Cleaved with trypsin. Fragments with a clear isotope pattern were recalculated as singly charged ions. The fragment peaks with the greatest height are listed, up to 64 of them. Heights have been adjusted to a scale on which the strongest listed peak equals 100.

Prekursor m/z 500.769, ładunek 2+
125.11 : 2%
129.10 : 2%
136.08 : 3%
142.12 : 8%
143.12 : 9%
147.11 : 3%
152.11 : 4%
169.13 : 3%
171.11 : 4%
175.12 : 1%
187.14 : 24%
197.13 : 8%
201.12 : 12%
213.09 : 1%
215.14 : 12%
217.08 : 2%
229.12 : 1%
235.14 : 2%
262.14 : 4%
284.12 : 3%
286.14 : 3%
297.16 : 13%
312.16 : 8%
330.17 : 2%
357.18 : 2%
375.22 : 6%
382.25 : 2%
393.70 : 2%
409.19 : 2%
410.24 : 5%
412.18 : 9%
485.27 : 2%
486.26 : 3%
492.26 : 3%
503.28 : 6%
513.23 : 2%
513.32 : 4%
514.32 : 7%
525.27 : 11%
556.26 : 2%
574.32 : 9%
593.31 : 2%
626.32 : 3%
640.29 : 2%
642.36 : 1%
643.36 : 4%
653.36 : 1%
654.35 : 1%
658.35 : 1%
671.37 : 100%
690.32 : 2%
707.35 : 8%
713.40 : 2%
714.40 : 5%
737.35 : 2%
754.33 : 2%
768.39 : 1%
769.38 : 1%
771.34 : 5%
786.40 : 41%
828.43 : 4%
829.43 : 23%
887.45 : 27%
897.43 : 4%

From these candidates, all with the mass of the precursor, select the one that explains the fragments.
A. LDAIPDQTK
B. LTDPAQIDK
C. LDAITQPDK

Candidate B. Matching b and y ions: 3 for A, 12 for B and 5 for C.

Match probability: 99%
Peak assignments: 147.11 [y1] | 262.14 [y2] | 375.22 [y3] | 503.28 [y4] | 574.32 [y5] | 671.37 [y6] | 786.40 [y7] | 393.70 [y7(2+)] | 887.45 [y8] | 215.14 [b2] | 330.17 [b3] | 626.32 [b6] | 129.10 [y1-18] | 485.27 [y4-18] | 486.26 [y4-17] | 653.36 [y6-18] | 654.35 [y6-17] | 768.39 [y7-18] | 769.38 [y7-17] | 197.13 [b2-18] | 312.16 [b3-18] | 187.14 [a2] | 492.26 [parent-17(2+)] | 201.12 [int(ID-28)] | 213.09 [int(DP)] | 217.08 [int(TD)] | 229.12 [int(ID)] | 284.12 [int(DPA)] | 297.16 [int(PAQ)] | 357.18 [int(QID)] | 410.24 [int(PAQI)] | 412.18 [int(DPAQ)] | 525.27 [int(PAQID)]